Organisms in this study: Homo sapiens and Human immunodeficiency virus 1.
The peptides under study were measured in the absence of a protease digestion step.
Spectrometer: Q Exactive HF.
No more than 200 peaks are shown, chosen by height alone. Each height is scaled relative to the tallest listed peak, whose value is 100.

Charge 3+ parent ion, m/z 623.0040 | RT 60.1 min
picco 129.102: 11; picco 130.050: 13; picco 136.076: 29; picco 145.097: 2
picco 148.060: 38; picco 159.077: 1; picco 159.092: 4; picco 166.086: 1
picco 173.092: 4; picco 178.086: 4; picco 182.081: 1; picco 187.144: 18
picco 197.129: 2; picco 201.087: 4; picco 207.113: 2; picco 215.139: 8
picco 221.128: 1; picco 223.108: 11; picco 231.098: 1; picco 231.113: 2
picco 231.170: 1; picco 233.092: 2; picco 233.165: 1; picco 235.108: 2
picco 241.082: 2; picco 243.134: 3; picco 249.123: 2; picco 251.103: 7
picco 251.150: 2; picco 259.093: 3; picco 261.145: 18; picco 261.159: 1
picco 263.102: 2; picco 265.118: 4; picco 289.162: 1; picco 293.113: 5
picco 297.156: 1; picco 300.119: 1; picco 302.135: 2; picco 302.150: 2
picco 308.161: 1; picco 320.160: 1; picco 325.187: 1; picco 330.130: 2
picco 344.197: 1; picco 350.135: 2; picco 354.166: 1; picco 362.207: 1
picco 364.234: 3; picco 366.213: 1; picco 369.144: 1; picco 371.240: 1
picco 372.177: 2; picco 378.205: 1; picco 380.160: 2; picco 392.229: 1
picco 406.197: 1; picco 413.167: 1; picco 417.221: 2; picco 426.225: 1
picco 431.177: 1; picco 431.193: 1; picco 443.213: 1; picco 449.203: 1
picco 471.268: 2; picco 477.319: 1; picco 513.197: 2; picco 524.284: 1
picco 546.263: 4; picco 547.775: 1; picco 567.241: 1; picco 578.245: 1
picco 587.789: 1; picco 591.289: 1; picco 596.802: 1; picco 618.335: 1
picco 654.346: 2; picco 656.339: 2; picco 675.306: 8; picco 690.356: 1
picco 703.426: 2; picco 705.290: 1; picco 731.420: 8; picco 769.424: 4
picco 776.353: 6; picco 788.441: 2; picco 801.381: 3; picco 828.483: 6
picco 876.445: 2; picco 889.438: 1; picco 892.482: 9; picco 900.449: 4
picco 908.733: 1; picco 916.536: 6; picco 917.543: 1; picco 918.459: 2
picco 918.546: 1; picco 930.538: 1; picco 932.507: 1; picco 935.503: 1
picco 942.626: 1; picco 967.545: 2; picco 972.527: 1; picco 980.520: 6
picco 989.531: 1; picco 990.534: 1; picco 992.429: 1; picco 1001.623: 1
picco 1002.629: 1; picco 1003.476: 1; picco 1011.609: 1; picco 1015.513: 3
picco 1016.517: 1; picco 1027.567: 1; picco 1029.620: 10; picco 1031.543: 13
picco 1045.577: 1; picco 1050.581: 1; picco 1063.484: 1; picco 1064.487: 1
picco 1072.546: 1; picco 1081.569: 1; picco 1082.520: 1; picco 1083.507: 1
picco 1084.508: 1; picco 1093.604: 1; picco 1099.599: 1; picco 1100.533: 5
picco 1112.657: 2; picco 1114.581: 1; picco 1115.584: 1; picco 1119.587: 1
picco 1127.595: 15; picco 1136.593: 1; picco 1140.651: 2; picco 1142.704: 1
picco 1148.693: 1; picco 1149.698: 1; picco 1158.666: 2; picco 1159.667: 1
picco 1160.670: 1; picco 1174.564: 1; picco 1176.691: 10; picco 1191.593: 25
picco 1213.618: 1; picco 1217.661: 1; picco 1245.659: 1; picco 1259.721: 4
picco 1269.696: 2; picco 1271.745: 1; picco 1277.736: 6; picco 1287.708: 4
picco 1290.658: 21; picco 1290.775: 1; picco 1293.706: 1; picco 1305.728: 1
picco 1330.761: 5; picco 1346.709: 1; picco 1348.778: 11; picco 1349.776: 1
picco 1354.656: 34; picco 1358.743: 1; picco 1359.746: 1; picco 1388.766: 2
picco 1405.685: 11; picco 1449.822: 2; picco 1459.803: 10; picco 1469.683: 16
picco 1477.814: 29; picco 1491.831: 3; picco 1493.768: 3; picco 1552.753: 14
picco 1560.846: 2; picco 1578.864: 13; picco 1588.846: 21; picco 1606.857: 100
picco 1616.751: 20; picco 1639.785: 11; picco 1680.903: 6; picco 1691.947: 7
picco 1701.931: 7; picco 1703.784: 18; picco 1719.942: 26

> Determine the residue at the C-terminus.
E, that is, glutamate.

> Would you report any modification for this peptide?
No modification to report.

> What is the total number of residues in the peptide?
Its length is 16 residues.

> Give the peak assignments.
148.060 y1, 261.145 y2, 1136.593 y10, 471.268 b4, 618.335 b5, 731.420 b6, 366.213 b6²⁺, 788.441 b7, 916.536 b8, 1029.620 b9, 1176.691 b10, 1277.736 b11, 1348.778 b12, 1477.814 b13, 1606.857 b14, 1719.942 b15, 130.050 y1-H2O, 243.134 y2-H2O, 372.177 y3-H2O, 690.356 y12-NH3²⁺, 297.156 b3-H2O, 1011.609 b9-H2O, 1259.721 b11-H2O, 1330.761 b12-H2O, 1459.803 b13-H2O, 1588.846 b14-H2O, 1701.931 b15-H2O, 159.077 a2, 703.426 a6, 1001.623 a9, 1148.693 a10, 1449.822 a13, 1578.864 a14, 1691.947 a15, 145.097 int. TA-CO, 173.092 int. TA, 201.087 int. AE, 221.128 int. FT-CO, 231.098 int. EE-CO, 231.113 int. FT-H2O, 233.165 int. FI-CO, 241.082 int. EE-H2O, 249.123 int. FT, 259.093 int. EE, 261.159 int. FI, 302.135 int. TAE, 302.150 int. FTA-H2O, 320.160 int. FTA, 330.130 int. AEE, 344.197 int. IFT-H2O, 362.207 int. IFT, 431.177 int. TAEE, 443.213 int. AEEL, 449.203 int. FTAE, 917.543 b8 iso1, 918.546 b8 iso2, 1002.629 a9 iso1, 1149.698 a10 iso1, 1349.776 b12 iso1

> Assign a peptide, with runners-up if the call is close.
  DAKRFIGKIFTAEELE (very strong)

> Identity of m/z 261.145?
The peak at m/z 261.145 is the ion y2, which here means the last 2 residues (LE), charge 1+.